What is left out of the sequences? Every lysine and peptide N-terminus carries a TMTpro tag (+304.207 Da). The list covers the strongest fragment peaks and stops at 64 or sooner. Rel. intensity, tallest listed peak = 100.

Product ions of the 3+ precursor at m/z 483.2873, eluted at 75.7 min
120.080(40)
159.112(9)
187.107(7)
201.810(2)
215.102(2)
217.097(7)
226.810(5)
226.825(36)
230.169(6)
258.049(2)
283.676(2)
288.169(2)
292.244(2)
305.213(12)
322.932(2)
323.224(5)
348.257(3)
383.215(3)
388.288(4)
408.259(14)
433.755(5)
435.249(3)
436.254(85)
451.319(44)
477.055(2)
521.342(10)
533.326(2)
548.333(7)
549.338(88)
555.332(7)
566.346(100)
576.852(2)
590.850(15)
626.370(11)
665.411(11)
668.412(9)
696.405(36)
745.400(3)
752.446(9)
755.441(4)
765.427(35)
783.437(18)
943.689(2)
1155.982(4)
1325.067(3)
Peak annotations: y1 (451.319), y2 (566.346), y2^2+ (283.676), y3 (665.411), y4 (752.446), b1 (436.254), b2 (549.338), b3 (696.405), b4 (783.437), y2-H2O (548.333), b4-H2O (765.427), a1 (408.259), a2 (521.342), a3 (668.412), a4 (755.441), int SV-CO (159.112), int SV (187.107), int VD (215.102), Imm-F (120.080), cleaved tag (305.213)
Leading candidate: MIFSVDK
Reliability: high
Also possible: none
Chemical formula: C54[13C]14H112N10[15N]4O17S
Precursor error: -0.1 ppm
Bond coverage: 6 of 6
Neutral mass: 1446.840 Da
Order not fixed by the main ion series: none

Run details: The protein sample was treated with trypsin for digestion. The data come from Orbitrap Fusion Lumos.